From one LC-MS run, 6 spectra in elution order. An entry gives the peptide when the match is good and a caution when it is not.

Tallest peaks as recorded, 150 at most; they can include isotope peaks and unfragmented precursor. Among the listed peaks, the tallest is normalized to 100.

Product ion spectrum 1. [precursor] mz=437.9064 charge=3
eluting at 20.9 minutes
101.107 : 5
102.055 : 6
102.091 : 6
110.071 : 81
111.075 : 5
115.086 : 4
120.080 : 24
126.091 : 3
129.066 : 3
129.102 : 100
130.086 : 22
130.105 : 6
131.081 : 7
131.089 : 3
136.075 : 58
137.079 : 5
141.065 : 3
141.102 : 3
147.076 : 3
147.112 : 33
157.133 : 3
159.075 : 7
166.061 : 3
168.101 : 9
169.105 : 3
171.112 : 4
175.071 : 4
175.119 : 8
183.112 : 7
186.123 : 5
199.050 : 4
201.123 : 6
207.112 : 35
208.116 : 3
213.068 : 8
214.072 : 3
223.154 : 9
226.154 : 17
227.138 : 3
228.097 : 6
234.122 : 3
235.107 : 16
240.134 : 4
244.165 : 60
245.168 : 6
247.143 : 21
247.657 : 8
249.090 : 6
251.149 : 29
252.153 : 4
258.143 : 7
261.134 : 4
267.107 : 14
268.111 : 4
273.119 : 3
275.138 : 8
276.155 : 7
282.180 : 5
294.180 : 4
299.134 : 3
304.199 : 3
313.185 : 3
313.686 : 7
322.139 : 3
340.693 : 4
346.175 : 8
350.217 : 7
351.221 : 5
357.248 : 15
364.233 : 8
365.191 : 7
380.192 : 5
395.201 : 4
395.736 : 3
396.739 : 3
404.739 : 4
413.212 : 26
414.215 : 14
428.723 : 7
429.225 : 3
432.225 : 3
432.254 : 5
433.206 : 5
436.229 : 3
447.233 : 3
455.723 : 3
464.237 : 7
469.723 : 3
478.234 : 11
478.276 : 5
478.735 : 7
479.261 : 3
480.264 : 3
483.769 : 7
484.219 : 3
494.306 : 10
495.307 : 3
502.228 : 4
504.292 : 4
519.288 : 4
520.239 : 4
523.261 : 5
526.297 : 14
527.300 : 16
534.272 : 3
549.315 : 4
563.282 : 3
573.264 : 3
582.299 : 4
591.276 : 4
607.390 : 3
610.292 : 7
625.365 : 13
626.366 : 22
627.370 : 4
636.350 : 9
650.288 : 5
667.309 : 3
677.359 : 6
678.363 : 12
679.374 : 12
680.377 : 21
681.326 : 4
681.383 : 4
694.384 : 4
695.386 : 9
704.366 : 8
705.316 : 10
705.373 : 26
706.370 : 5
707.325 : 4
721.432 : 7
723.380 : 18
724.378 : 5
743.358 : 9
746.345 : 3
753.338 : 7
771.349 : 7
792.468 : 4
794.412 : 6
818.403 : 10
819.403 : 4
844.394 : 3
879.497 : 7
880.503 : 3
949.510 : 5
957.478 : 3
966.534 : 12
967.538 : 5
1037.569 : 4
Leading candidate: unassigned

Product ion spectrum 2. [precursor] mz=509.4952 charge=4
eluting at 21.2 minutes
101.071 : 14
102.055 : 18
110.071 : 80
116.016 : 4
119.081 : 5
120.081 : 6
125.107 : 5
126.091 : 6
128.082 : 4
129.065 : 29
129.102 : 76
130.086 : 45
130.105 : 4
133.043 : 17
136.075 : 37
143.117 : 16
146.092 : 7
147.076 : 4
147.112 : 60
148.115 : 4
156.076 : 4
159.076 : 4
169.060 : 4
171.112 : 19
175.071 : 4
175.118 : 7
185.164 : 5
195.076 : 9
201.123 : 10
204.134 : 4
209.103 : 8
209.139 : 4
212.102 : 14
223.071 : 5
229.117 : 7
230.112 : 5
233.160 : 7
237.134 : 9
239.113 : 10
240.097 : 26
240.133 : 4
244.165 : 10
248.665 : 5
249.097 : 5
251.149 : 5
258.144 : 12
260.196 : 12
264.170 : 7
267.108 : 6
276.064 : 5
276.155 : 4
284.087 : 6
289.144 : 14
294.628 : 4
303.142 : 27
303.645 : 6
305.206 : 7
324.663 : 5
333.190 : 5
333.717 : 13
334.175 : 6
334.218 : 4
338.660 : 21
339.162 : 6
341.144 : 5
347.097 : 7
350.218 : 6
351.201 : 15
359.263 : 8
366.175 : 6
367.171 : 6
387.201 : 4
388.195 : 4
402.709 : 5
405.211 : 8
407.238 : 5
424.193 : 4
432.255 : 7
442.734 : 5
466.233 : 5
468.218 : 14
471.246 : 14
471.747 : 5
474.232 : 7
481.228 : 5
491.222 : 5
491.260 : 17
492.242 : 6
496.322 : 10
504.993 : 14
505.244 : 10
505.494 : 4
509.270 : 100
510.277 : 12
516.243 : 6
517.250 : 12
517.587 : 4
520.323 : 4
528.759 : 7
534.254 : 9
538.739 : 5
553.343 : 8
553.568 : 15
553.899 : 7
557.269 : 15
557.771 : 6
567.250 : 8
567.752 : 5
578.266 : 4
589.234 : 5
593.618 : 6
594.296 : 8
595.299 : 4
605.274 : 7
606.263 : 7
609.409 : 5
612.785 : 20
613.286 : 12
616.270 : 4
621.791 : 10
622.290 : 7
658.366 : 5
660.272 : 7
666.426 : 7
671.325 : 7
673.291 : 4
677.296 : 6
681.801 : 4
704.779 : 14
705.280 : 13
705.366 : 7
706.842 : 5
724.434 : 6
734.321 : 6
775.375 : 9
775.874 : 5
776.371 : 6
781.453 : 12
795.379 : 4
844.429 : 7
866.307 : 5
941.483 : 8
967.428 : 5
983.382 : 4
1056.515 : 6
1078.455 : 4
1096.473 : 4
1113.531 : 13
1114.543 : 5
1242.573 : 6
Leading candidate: QQTQHAVEGDC[+57.0215]DIH[+57.0215]VLK
Reliability: 35%
Lower-ranked matches: QQTQHAVEGDC[+57.0215]D[+57.0215]IHVLK, probability 35%; something else, probability 30%
Peak identities, assuming the first:
- 110.07: Imm-H
- 129.10: y1-H2O+
- 147.11: y1+
- 130.09: y1-NH3+
- 303.14: b5-H2O++
- 240.10: b2-NH3+
- 338.66: b6-H2O++
- 612.79: y10-H2O++
- 171.11: internal-AV
- 102.06: Imm-E
- 133.04: Imm-C(cam)
- 143.12: internal-AV-CO
- 557.27: y9++
- 471.25: y7++
- 212.10: internal-QT-H2O
- 101.07: a1+
- 468.22: b4-H2O+
- 504.99: precursor-H2O++++
- 1113.53: y9+
- 333.72: y5++
- 260.20: y2+
- 517.25: y13+++
- 613.29: y10-H2O++ isotope
- 781.45: y6+
- 201.12: internal-VE-CO
- 239.11: b2-H2O+
- 621.79: y10++
- 505.24: precursor-H2O++++ isotope
- 775.38: y13++
- 941.48: y7+
- 209.10: internal-HA
- 359.26: y3+
- 553.34: y4+
- 606.26: b5-NH3+
- 622.29: y10++ isotope
- 229.12: internal-VE
- 666.43: y5+
- 671.33: y11++
- 528.76: y8++
- 605.27: b5-H2O+
- 367.17: internal-TQH
- 1056.52: y8+
- 677.30: b6-NH3+
- 303.65: b5-H2O++ isotope
- 557.77: y9++ isotope
- 1242.57: y10+
- 339.16: b6-H2O++ isotope
- 593.62: y15+++
- 776.37: y13++ 2nd isotope
- 481.23: b9-H2O++
- 538.74: b10-H2O++
- 341.14: b3-NH3+
- 471.75: y7++ isotope
- 775.87: y13++ isotope
- 1114.54: y9+ isotope
- 276.06: internal-DC[+57.0215]
- 407.24: internal-IH[+57.0215]V
- 706.84: y12++
- 230.11: internal-QT
- 334.22: y5++ isotope
- 505.49: precursor-H2O++++ 2nd isotope
- 130.11: y1-H2O+ isotope
- 148.12: y1+ isotope
- 517.59: y13+++ isotope
- 388.20: b7-H2O++
- 520.32: internal-IH[+57.0215]VL

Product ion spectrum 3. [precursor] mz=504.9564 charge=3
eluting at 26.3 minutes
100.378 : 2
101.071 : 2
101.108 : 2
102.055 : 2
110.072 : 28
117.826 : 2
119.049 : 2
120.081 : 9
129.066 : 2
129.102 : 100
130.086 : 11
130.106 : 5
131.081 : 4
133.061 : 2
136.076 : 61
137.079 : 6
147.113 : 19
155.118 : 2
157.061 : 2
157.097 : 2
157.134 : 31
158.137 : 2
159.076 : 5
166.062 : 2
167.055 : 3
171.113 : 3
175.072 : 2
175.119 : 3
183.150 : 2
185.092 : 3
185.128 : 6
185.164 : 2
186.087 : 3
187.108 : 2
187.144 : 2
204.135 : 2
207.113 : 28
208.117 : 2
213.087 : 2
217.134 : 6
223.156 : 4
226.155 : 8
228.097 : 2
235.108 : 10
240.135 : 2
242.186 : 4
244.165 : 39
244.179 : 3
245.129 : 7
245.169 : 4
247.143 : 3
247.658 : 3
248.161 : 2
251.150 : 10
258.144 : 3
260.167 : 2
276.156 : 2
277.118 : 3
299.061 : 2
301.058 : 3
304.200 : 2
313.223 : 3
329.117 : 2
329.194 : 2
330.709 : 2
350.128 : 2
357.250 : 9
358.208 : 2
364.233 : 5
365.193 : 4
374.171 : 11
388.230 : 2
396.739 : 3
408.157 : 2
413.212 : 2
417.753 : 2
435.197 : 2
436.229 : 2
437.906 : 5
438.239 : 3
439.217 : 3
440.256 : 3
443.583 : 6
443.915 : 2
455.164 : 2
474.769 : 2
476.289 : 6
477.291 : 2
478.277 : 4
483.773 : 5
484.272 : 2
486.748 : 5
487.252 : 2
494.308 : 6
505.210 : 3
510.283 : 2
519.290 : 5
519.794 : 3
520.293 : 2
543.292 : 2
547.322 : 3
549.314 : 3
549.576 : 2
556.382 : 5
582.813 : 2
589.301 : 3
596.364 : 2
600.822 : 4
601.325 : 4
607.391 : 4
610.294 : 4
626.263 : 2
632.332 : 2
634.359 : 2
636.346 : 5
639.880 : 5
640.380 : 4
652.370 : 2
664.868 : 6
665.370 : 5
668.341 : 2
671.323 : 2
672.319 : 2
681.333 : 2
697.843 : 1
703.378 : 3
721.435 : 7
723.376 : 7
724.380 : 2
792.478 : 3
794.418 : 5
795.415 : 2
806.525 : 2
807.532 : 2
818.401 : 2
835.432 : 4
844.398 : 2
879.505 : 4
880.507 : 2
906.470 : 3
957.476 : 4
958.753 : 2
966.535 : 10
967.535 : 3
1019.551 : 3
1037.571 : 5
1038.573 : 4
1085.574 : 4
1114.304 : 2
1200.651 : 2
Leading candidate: N[-17.0265]FYKKLELHLPK
Reliability: 70%
Lower-ranked matches: something else, probability 30%
Peak identities:
- 129.10: y1-H2O+
- 136.08: Imm-Y
- 244.17: y2+
- 110.07: Imm-H
- 147.11: y1+
- 130.09: y1-NH3+
- 357.25: y3+
- 120.08: Imm-F
- 226.16: y2-H2O+
- 494.31: y4+
- 137.08: Imm-Y isotope
- 364.23: internal-LHL
- 130.11: y1-H2O+ isotope
- 607.39: y5+
- 245.17: y2+ isotope
- 1019.55: b8+
- 247.66: y4++
- 906.47: b7+
- 510.28: b8++
- 102.06: Imm-E
- 101.11: Imm-K
- 408.16: b3+
- 304.20: y5++
- 248.16: y4++ isotope

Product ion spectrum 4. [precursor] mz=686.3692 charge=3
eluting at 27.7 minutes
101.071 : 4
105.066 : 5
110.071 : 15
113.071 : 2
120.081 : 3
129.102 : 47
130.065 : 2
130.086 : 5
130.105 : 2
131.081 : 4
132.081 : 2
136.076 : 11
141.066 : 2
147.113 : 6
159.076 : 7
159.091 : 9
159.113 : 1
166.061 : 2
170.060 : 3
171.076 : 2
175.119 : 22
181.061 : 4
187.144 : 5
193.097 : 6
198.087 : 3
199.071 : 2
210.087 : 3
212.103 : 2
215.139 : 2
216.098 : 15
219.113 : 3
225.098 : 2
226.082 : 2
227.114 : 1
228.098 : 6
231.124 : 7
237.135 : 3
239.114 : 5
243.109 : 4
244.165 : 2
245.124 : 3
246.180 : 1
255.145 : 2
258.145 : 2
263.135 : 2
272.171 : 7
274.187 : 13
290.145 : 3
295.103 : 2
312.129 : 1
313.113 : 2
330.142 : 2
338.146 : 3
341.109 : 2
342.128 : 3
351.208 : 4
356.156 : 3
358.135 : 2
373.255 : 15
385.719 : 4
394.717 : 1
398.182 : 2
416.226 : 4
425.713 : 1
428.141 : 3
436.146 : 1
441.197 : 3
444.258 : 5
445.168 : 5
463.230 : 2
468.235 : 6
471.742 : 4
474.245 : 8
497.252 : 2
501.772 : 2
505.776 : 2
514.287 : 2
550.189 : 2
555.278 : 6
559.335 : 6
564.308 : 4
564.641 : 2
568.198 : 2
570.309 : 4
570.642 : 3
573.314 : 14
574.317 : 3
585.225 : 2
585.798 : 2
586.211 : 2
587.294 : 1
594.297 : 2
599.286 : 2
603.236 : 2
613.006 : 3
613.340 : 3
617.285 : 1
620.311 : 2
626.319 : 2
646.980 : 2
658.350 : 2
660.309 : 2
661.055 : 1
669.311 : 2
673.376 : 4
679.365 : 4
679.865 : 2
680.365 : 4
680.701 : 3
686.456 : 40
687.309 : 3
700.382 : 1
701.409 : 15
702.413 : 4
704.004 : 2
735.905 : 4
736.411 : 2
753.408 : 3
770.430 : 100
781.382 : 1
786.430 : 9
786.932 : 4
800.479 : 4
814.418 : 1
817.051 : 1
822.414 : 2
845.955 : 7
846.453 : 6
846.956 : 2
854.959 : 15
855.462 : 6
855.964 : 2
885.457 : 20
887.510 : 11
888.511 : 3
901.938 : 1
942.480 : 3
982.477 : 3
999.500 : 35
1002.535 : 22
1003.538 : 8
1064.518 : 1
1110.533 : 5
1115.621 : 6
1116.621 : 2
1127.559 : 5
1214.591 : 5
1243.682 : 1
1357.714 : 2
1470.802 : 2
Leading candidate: GYKHTLNQIDSVKVW[+15.9949]PR
Reliability: 75%
Lower-ranked matches: something else, probability 25%
Peak identities:
- 1002.54: y8+
- 175.12: y1+
- 854.96: y14++
- 701.41: y5+
- 110.07: Imm-H
- 573.31: y4+
- 136.08: Imm-Y
- 887.51: y7+
- 159.09: Imm-W
- 786.43: y13++
- 474.25: y3+
- 1003.54: y8+ isotope
- 272.17: y2+
- 845.96: y14-H2O++
- 855.46: y14++ isotope
- 193.10: a2+
- 468.24: b4-H2O+
- 846.45: y14-H2O++ isotope
- 1115.62: y9+
- 444.26: y7++
- 786.93: y13++ isotope
- 101.07: Imm-Q
- 680.37: precursor-H2O+++
- 570.31: y14+++
- 471.74: b8++
- 679.37: y11++
- 351.21: y5++
- 702.41: y5+ isotope
- 735.91: y12++
- 800.48: y6+
- 680.70: precursor-H2O+++ isotope
- 570.64: y14+++ isotope
- 888.51: y7+ isotope
- 574.32: y4+ isotope
- 942.48: b8+
- 613.01: y15+++
- 613.34: y15+++ isotope
- 585.80: b10++
- 1357.71: y11+
- 1116.62: y9+ isotope
- 463.23: b8-NH3++
- 679.87: y11++ isotope
- 501.77: y8++
- 736.41: y12++ isotope
- 855.96: y14++ 2nd isotope
- 846.96: y14-H2O++ 2nd isotope
- 255.15: y2-NH3+
- 1470.80: y12+
- 620.31: b11-H2O++
- 587.29: b5+
- 1243.68: y10+
- 700.38: b6+
- 814.42: b7+

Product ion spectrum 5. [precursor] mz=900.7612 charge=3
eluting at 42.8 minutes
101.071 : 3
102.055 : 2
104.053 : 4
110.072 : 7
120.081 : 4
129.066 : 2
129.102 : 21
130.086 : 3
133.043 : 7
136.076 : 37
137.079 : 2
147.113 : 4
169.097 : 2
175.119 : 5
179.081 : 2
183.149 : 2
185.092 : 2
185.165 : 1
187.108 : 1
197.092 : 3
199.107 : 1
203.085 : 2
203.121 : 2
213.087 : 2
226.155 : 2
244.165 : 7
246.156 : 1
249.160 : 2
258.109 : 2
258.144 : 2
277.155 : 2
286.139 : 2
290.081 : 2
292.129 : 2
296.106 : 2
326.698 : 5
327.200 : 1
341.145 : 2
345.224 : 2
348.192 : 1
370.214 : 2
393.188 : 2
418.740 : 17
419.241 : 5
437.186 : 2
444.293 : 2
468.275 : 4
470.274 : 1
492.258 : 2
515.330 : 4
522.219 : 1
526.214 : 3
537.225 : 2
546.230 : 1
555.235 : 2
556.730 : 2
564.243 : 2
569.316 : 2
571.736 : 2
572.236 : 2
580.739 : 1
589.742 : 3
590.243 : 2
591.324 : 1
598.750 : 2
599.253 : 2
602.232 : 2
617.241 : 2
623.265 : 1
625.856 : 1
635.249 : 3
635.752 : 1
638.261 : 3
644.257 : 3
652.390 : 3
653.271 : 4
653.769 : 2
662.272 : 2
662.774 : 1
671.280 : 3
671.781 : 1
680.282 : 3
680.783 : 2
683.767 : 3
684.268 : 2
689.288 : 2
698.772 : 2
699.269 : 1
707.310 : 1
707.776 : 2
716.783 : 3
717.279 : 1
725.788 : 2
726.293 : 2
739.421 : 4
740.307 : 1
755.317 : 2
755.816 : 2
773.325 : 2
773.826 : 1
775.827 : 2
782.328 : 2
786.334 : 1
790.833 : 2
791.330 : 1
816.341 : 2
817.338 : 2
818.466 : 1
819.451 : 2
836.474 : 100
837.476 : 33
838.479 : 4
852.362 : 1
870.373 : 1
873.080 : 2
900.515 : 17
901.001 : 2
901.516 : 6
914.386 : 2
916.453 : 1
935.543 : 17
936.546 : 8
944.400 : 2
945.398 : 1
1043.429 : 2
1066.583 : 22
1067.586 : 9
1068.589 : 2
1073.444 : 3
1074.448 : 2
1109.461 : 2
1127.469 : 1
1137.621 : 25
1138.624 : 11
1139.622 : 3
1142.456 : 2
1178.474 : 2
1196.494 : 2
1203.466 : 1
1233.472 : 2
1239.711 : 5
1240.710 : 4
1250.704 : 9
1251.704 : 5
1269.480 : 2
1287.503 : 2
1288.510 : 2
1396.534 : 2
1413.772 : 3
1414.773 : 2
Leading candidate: K[+162.0528]SVDDYQEC[+57.0215]YLAMVPSHAVVAR
Reliability: 45%
Lower-ranked matches: something else, probability 55%
Peak identities:
- 836.47: y8+
- 136.08: Imm-Y
- 837.48: y8+ isotope
- 1137.62: y11+
- 1066.58: y10+
- 935.54: y9+
- 418.74: y8++
- 1138.62: y11+ isotope
- 1067.59: y10+ isotope
- 1250.70: y12+
- 936.55: y9+ isotope
- 110.07: Imm-H
- 133.04: Imm-C(cam)
- 1251.70: y12+ isotope
- 419.24: y8++ isotope
- 326.70: y6++
- 175.12: y1+
- 468.28: y9++
- 838.48: y8+ 2nd isotope
- 515.33: y5+
- 739.42: y7+
- 104.05: Imm-M
- 716.78: b10-H2O++
- 635.25: b9-H2O++
- 1413.77: y13+
- 652.39: y6+
- 1139.62: y11+ 2nd isotope
- 644.26: b9++
- 101.07: Imm-Q
- 137.08: Imm-Y isotope
- 345.22: y3+
- 169.10: internal-SV-H2O
- 725.79: b10++
- 1068.59: y10+ 2nd isotope
- 569.32: y11++
- 444.29: y4+
- 819.45: y8-NH3+
- 258.11: internal-QE
- 102.06: Imm-E
- 1414.77: y13+ isotope
- 782.33: b11++
- 564.24: b8++
- 773.33: b11-H2O++
- 203.09: internal-AM
- 492.26: internal-PSHAV
- 1287.50: b9+
- 726.29: b10++ isotope
- 249.16: internal-YL-CO
- 555.24: b8-H2O++
- 437.19: internal-C[+57.0215]YL
- 1109.46: b8-H2O+
- 370.21: y7++
- 290.08: internal-EC[+57.0215]
- 1288.51: b9+ isotope
- 292.13: internal-YQ
- 185.09: internal-PS
- 277.16: internal-YL
- 393.19: internal-PSHA
- 591.32: internal-PSHAVV
- 707.31: b5+
- 773.83: b11-H2O++ isotope
- 852.36: b6-H2O+
- 327.20: y6++ isotope
- 1127.47: b8+
- 635.75: b9-H2O++ isotope
- 246.16: y2+
- 187.11: internal-SV
- 625.86: y12++
- 717.28: b10-H2O++ isotope
- 870.37: b6+
- 348.19: internal-YLA
- 818.47: y8-H2O+

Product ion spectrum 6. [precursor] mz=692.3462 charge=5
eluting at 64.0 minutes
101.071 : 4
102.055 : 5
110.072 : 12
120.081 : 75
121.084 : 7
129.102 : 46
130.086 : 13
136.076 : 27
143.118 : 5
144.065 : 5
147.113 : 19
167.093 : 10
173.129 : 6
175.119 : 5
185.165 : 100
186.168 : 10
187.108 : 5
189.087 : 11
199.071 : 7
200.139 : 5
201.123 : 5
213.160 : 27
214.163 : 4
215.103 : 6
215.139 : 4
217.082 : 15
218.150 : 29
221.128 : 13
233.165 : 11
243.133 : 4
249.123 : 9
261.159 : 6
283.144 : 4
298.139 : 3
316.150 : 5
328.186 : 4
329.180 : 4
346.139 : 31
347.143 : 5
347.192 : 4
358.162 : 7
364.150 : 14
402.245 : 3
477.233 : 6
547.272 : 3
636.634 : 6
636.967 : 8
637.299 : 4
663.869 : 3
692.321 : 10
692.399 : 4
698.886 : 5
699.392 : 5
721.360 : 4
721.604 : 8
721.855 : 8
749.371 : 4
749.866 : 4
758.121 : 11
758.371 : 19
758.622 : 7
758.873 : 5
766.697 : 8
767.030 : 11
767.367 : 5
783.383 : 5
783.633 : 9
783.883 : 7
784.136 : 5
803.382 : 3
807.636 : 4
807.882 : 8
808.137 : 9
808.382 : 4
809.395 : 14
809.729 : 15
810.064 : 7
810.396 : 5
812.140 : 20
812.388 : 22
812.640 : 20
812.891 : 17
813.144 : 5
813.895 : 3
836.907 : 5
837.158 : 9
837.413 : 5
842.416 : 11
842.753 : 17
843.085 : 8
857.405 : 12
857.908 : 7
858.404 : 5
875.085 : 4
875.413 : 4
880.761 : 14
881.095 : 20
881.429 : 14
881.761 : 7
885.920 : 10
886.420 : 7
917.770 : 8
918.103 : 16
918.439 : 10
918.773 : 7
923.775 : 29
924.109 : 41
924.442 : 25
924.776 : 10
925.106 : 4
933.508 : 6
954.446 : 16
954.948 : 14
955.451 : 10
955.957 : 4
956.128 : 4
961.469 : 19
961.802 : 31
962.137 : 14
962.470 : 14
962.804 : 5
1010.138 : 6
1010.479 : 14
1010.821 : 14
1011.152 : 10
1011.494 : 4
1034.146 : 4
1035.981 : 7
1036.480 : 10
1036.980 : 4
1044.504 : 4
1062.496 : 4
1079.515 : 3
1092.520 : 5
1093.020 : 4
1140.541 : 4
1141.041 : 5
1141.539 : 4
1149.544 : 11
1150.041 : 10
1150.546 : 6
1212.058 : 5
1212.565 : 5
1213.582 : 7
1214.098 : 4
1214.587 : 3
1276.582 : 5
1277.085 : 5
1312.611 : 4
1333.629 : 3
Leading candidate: LVDTFLEDVKNLYH[+57.0215]SEAFSINFRDAEEAK
Reliability: 60%
Lower-ranked matches: LVDTFLEDVKNLYHSE[+57.0215]AFSINFRDAEEAK, probability 15%; something else, probability 25%
Peak identities, assuming the first:
- 185.17: a2+
- 120.08: Imm-F
- 129.10: y1-H2O+
- 924.11: y23+++ isotope
- 961.80: y24+++ isotope
- 346.14: internal-DTF-H2O
- 218.15: y2+
- 923.78: y23+++
- 136.08: Imm-Y
- 213.16: b2+
- 924.44: y23+++ 2nd isotope
- 881.10: b22+++ isotope
- 147.11: y1+
- 961.47: y24+++
- 842.75: y21+++ isotope
- 954.45: y16++
- 217.08: internal-DT
- 809.73: y20+++ isotope
- 880.76: b22+++
- 962.47: y24+++ 3rd isotope
- 881.43: b22+++ 2nd isotope
- 364.15: internal-DTF
- 962.14: y24+++ 2nd isotope
- 1010.48: y25+++
- 809.40: y20+++
- 1010.82: y25+++ isotope
- 954.95: y16++ isotope
- 221.13: internal-TF-CO
- 130.09: y1-NH3+
- 110.07: Imm-H
- 857.41: y15++
- 767.03: y19+++ isotope
- 842.42: y21+++
- 1149.54: y19++
- 189.09: internal-DT-CO
- 233.17: internal-FL-CO
- 924.78: y23+++ 3rd isotope
- 955.45: y16++ 2nd isotope
- 1036.48: y17++ isotope
- 186.17: a2+ isotope
- 1150.04: y19++ isotope
- 1011.15: y25+++ 2nd isotope
- 249.12: internal-TF
- 843.09: y21+++ 2nd isotope
- 766.70: y19+++
- 636.97: y16+++ isotope
- 1035.98: y17++
- 857.91: y15++ isotope
- 881.76: b22+++ 3rd isotope
- 1213.58: y20++
- 121.08: Imm-F isotope
- 810.06: y20+++ 2nd isotope
- 199.07: internal-DT-H2O
- 358.16: internal-LED
- 215.10: internal-VD
- 261.16: internal-FL
- 477.23: internal-DTFL
- 636.63: y16+++
- 1150.55: y19++ 2nd isotope
- 767.37: y19+++ 2nd isotope
- 858.40: y15++ 2nd isotope
- 200.14: y2-H2O+
- 102.06: Imm-E
- 201.12: y2-NH3+
- 810.40: y20+++ 3rd isotope
- 187.11: internal-VD-CO
- 316.15: internal-VDT
- 1141.04: y19-H2O++ isotope
- 347.14: internal-DTF-H2O isotope
- 1092.52: y18++
- 328.19: b3+
- 1036.98: y17++ 2nd isotope
- 1141.54: y19-H2O++ 2nd isotope
- 749.37: y13++
- 1011.49: y25+++ 3rd isotope
- 1062.50: y9-NH3+
- 749.87: y13++ isotope
- 1093.02: y18++ isotope
- 215.14: internal-LE-CO
- 637.30: y16+++ 2nd isotope
- 329.18: y3-H2O+
- 955.96: y16++ 3rd isotope
- 347.19: y3+
- 1140.54: y19-H2O++
- 243.13: internal-LE
- 214.16: b2+ isotope
- 298.14: internal-VDT-H2O
- 547.27: y5+
- 1079.52: y9+

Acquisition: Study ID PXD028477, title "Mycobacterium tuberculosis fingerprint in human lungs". Organisms in this study: Homo sapiens and Mycobacterium tuberculosis H37Rv. Experimental condition: material: exhaled breath condensate; extract: total protein, trypsin digest. Protein digestion was performed with trypsin. These spectra were measured on Q Exactive HF-X.